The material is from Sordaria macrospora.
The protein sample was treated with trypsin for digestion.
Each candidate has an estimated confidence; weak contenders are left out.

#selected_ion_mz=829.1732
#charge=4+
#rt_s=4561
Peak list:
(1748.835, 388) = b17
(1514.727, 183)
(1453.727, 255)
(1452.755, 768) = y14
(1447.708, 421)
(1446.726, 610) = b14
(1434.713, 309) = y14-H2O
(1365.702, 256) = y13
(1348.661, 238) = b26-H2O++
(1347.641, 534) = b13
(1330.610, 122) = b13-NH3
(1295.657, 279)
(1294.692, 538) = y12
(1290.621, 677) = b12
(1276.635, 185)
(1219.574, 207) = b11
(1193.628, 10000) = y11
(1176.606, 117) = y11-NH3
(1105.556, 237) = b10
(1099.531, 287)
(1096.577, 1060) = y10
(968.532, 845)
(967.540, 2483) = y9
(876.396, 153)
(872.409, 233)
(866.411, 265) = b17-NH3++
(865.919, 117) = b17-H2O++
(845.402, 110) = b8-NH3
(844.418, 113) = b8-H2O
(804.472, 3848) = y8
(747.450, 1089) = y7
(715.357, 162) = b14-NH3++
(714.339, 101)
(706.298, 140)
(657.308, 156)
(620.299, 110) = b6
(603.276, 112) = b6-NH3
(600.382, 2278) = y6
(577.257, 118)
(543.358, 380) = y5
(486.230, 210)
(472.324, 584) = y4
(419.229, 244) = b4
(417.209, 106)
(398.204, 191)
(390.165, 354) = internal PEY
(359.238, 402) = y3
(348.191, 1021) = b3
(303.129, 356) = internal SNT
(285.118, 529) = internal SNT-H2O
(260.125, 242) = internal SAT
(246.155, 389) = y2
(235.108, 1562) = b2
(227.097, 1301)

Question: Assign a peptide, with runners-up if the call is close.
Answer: AYIANSIEKDNAGVSNTISATPEYGFGALLAR [0.99]

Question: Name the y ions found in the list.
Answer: y2, y3, y4, y5, y6, y7, y8, y9, y10, y11, y12, y13 and y14.

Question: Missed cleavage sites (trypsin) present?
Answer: Number missed: 1, directly after K9.